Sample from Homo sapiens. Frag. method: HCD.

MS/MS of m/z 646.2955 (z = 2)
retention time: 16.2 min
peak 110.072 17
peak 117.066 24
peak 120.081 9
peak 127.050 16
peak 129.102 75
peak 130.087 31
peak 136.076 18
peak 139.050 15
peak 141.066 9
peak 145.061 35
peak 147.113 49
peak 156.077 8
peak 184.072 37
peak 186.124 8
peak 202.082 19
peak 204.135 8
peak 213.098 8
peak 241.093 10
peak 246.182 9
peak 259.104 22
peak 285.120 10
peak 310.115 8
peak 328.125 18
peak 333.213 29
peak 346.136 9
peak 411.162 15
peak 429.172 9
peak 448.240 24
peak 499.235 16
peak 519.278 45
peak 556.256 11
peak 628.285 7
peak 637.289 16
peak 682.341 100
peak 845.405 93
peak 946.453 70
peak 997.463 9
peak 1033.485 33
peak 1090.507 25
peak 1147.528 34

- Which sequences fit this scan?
  GSGGSTYYADSVK
Assignment confidence: very high, 99%

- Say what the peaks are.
  117.066 -> a2+, 127.050 -> b2-H2O+, 129.102 -> y1-H2O+, 130.087 -> y1-NH3+, 136.076 -> Y immonium, 145.061 -> b2+, 147.113 -> y1+, 184.072 -> b3-H2O+, 202.082 -> b3+, 241.093 -> b4-H2O+, 246.182 -> y2+, 259.104 -> b4+, 328.125 -> b5-H2O+, 333.213 -> y3+, 346.136 -> b5+, 429.172 -> b6-H2O+, 448.240 -> y4+, 519.278 -> y5+, 637.289 -> precursor-H2O++, 682.341 -> y6+, 845.405 -> y7+, 946.453 -> y8+, 1033.485 -> y9+, 1090.507 -> y10+, 1147.528 -> y11+

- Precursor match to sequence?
  Referenced to the computed m/z of 646.2937, the error is +2.8 ppm.